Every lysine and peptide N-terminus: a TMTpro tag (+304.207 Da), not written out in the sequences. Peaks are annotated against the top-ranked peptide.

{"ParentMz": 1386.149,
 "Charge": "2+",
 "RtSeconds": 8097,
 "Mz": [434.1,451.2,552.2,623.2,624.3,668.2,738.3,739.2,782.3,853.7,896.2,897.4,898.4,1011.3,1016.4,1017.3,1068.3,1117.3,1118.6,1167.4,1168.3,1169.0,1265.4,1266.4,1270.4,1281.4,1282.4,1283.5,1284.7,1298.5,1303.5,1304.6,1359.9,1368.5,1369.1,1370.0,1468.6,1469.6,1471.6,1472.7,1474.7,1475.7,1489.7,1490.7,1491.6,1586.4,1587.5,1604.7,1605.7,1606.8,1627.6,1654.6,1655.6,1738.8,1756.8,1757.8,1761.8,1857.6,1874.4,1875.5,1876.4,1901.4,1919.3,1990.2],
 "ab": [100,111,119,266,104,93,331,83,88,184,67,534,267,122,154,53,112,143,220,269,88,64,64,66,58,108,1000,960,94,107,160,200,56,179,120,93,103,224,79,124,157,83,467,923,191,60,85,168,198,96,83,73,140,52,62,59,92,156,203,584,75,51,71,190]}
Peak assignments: b1 at 434.1 | y1 at 451.2 | y2 at 552.2 | y3 at 623.2 | y3 M+1 at 624.3 | b3 at 668.2 | y4 at 738.3 | y4 M+1 at 739.2 | b4 at 782.3 | b5 at 897.4 | b5 M+1 at 898.4 | b6 at 1011.3 | y6 at 1016.4 | y6 M+1 at 1017.3 | b7 at 1068.3 | y7 at 1117.3 | b8 at 1167.4 | b8 M+1 at 1168.3 | b9-17 at 1265.4 | b9 at 1282.4 | b9 M+1 at 1283.5 | y8 at 1303.5 | b11 at 1468.6 | y10-18 at 1471.6 | y10 at 1489.7 | y11-17 at 1587.5 | y11 at 1604.7 | y11 M+1 at 1605.7 | b12 at 1654.6 | b13-17 at 1738.8
Possible identities:
1. Q(+0.98)YANDNGVDGEWTYDDATK, likely, 70%
2. QYAN(+0.98)DNGVDGEWTYDDATK, long shot, 20%
3. QYANDN(+0.98)GVDGEWTYDDATK, long shot, 5%
Positional isomers that this scan does not fully resolve.
Neutral mass: 2770.283 Da

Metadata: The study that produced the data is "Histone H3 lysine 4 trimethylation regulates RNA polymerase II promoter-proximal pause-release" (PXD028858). Organism(s): Mus musculus. Cell lysates immunoprecipitated with anti-RNAPII (8WG16) or IgG, on-bead trypsin/LysC digestion, TMTpro labelling, pooled, high-pH reversed-phase fractionation into 4 fractions plus unfractionated; nanoAcquity LC on Orbitrap Fusion Lumos. Sample details: strain: E14 embryonic stem cells, DPY30-mAID; material: cells; extract: immunoprecipitate; mixed conditions: vehicle (DMSO) 0 h and auxin 8 h; anti-RNA polymerase II and IgG control pull-downs. The enzyme used for digestion was trypsin. Mass spectrometer Orbitrap Fusion Lumos, fragmentation CID. MS2 resolution: low (0.5 m/z tolerance).